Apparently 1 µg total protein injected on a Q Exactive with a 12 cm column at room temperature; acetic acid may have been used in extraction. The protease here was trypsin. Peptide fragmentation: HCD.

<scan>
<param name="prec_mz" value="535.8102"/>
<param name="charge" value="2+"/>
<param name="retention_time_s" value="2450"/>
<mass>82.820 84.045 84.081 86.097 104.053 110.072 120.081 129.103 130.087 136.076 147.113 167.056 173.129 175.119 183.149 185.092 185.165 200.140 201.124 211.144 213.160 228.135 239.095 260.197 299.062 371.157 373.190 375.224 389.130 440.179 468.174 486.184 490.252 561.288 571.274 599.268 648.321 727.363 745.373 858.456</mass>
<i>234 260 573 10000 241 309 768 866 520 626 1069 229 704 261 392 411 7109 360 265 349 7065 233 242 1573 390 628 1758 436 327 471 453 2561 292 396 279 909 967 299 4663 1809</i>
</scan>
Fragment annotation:
84.08  imm K-17
86.10  imm L/I
129.10  y1-18
130.09  y1-17
147.11  y1
183.15  LP-28 internal
185.09  PS internal
185.17  a2
211.14  LP internal
213.16  b2
260.20  y2
371.16  PSAD internal
373.19  y7^2
375.22  y3
389.13  SADD internal
486.18  PSADD internal
490.25  y4
561.29  y5
599.27  PSADDI internal
648.32  y6
727.36  y7-18
745.37  y7
858.46  y8
Candidate: IVLPSADDIK
Assignment confidence: 0.99
Chemical formula: C48H83N11O16
Calculated monoisotopic mass: 1069.6019 Da
Precursor error: +3.7 ppm
Intensity explained: 88%
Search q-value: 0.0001
Neutral mass: 1069.606 Da
Order taken from the database: I1-V2